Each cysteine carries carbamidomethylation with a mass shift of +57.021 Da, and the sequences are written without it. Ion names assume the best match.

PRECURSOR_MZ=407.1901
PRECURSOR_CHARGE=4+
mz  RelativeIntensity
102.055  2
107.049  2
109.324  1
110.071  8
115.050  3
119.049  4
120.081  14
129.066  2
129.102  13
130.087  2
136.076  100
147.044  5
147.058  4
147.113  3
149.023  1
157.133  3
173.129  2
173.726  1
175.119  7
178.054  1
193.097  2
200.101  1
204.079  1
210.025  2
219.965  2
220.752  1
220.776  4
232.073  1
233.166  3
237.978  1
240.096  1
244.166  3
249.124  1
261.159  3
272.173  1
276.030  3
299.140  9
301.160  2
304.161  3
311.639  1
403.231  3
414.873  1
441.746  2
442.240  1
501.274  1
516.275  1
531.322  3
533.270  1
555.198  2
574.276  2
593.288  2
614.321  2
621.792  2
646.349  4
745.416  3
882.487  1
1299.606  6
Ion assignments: Imm-E (102.055), Imm-H (110.071), int. GG (115.050), Imm-Y (136.076), y1 (175.119), a2 (299.140), y2 (304.161), y3 (403.231), y10^3 (414.873), y7^2 (441.746), y4 (531.322), y9^2 (593.288), y10^2 (621.792), y5 (646.349), y6 (745.416), y7 (882.487), y11 (1299.606)
Best candidate: YYGGCE(me)HVDKVER (0.90)
Elemental formula: C70H104N20O23S
Precursor error: +0.6 ppm
Intensity explained: 61%
Cleavages seen: 10 of 12
Residues the ladder does not order: C5-E6

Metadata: Proteolysis: trypsin. MS used: Orbitrap Fusion. The peak lists were processed by MaxQuant, which moves fragments of known charge to their 1+ m/z.